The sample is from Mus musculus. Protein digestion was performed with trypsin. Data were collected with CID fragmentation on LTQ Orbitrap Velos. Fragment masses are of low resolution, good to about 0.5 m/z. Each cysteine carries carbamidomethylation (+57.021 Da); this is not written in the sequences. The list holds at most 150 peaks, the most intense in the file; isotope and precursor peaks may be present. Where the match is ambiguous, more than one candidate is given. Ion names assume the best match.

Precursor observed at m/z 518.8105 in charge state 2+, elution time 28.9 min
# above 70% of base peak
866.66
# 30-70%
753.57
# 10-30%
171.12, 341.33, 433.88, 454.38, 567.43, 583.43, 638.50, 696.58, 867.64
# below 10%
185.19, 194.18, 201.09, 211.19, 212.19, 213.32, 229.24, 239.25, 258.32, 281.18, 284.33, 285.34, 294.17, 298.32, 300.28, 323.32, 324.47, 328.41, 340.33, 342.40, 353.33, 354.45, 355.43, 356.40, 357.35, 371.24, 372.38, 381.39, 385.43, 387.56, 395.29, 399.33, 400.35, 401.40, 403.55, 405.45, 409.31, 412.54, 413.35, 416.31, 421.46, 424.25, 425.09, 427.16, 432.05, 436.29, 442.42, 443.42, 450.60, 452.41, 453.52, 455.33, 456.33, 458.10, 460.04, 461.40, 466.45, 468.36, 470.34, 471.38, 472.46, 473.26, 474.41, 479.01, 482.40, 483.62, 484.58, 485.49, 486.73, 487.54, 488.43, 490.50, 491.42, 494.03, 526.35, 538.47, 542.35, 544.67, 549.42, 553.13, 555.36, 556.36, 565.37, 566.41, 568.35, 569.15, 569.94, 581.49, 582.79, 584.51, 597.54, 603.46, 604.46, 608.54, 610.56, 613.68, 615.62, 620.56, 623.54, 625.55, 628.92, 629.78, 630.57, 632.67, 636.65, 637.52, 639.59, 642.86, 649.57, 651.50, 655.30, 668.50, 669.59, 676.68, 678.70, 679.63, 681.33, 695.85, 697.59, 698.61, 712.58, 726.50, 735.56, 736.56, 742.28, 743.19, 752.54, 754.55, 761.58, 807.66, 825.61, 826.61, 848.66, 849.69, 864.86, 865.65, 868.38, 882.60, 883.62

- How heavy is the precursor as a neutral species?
  First m/z − 1.00728, then × 2: 1035.606 Da.

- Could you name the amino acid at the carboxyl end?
  Lysine [K].

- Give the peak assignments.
  - b2, 171.12
- y2, 212.19
- b3, 284.33
- y3-H2O, 323.32
- y3, 341.33
- b4, 399.33
- b4 M+1, 400.35
- y8²⁺, 433.88
- y4, 454.38
- y4 M+1, 455.33
- b5, 470.34
- b5 M+1, 471.38
- y9²⁺, 483.62
- b6-H2O, 565.37
- y5, 567.43
- y5 M+1, 568.35
- b6, 583.43
- b6 M+1, 584.51
- y6, 638.50
- y6 M+1, 639.59
- b7, 696.58
- b7 M+1, 697.59
- y7, 753.57
- y7 M+1, 754.55
- b8, 825.61
- b8 M+1, 826.61
- y8-H2O, 848.66
- y8-H2O M+1, 849.69
- y8, 866.66
- y8 M+1, 867.64

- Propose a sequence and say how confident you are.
  AVLDALLEGK(+8.01)
P(correct): 0.99
Lower-ranked matches: none in contention

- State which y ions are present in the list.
  y2, y3, y4, y5, y6, y7, y8 and y9.

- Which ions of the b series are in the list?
  b2, b3, b4, b5, b6, b7 and b8.

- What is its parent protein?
  Microtubule-associated protein 1A (Map1a, Q9QYR6), residues 2708 to 2717 (shared; other genes: 1).

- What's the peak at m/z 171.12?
  Peak m/z 171.12 -> b2: the first 2 residues (AV), charge 1+.